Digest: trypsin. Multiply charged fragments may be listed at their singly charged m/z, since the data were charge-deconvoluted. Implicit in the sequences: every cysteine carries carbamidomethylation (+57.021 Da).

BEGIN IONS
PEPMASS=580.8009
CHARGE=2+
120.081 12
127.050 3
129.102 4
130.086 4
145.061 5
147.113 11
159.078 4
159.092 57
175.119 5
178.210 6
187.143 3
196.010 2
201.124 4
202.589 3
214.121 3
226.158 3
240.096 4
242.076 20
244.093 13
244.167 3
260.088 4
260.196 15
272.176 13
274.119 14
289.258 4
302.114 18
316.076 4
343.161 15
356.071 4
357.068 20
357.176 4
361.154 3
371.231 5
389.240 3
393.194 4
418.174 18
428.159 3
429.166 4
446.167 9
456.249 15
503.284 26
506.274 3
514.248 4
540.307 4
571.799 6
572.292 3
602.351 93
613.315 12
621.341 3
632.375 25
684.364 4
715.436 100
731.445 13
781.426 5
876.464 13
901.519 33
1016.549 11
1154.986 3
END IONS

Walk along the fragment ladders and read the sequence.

The precursor has m/z 580.8009 and charge 2+, which gives a neutral mass of 1159.587 Da.

Reading from the C-terminal end, the y series starts at water plus a proton (19.018):
y1 147.113: +128.095 = K
y2 260.196: +113.083 = L/I
y3 389.240: +129.044 = E
y4 503.284: +114.044 = N
y5 602.351: +99.067 = V
y6 715.436: +113.085 = L/I
y7 901.519: +186.083 = W
y8 1016.549: +115.030 = D
Taking the last y ion from MH+ leaves 144.05 = a gap consistent with G + S

In the b series, reading runs from the N-terminus and begins at a proton (1.007):
b2 145.061: +144.054 = a gap consistent with G + S
b3 260.088: +115.027 = D
b4 446.167: +186.079 = W

Partial sequence: <144.054>DWLVNELK. Any L could be I.

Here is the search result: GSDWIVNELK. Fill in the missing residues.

GS weighs 144.053, for the gap of 144.054.
The peptide's calculated mass is 1159.587 Da.

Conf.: very strong
Annotation: [(127.05, "b2-H2O"), (129.10, "y1-H2O"), (130.09, "y1-NH3"), (145.06, "b2"), (147.11, "y1"), (159.09, "imm(W)"), (214.12, "int. VN"), (242.08, "b3-H2O"), (244.09, "int. NE"), (260.09, "b3"), (260.20, "y2"), (274.12, "int. DW-CO"), (302.11, "int. DW"), (343.16, "int. VNE"), (357.18, "int. NEL"), (371.23, "y3-H2O"), (389.24, "y3"), (418.17, "a4"), (428.16, "b4-H2O"), (446.17, "b4"), (456.25, "int. IVNE"), (503.28, "y4"), (571.80, "prec-H2O²⁺"), (572.29, "prec-NH3²⁺"), (602.35, "y5"), (715.44, "y6"), (901.52, "y7"), (1016.55, "y8")]